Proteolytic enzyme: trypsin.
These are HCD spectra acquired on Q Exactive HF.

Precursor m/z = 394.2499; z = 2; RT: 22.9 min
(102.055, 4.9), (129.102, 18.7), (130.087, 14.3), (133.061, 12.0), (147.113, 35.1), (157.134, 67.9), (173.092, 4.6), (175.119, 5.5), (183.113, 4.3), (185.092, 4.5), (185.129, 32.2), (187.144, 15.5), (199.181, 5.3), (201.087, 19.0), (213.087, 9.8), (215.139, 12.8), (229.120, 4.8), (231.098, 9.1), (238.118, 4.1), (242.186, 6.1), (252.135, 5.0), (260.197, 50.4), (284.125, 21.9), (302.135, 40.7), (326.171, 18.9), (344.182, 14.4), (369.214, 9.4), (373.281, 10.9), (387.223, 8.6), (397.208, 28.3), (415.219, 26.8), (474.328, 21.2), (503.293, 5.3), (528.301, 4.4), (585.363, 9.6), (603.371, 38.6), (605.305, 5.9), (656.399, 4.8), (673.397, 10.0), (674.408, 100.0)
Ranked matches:
  IAETIIK, 99%
Explained intensity: 90% | Bond coverage: 6 of 6 | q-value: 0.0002 | Neutral mass: 786.485 Da
What each peak is: 102.06 = E immonium | 129.10 = y1-H2O | 130.09 = y1-NH3 | 147.11 = y1 | 157.13 = a2 | 173.09 = int. AE-CO | 185.13 = b2 | 187.14 = int. TI-CO | 201.09 = int. AE | 213.09 = int. ET-H2O | 215.14 = int. TI | 231.10 = int. ET | 242.19 = y2-H2O | 260.20 = y2 | 284.13 = int. AET-H2O | 302.14 = int. AET | 326.17 = int. ETI-H2O | 344.18 = int. ETI | 373.28 = y3 | 387.22 = a4 | 397.21 = b4-H2O | 415.22 = b4 | 474.33 = y4 | 528.30 = b5 | 585.36 = y5-H2O | 603.37 = y5 | 656.40 = y6-H2O | 674.41 = y6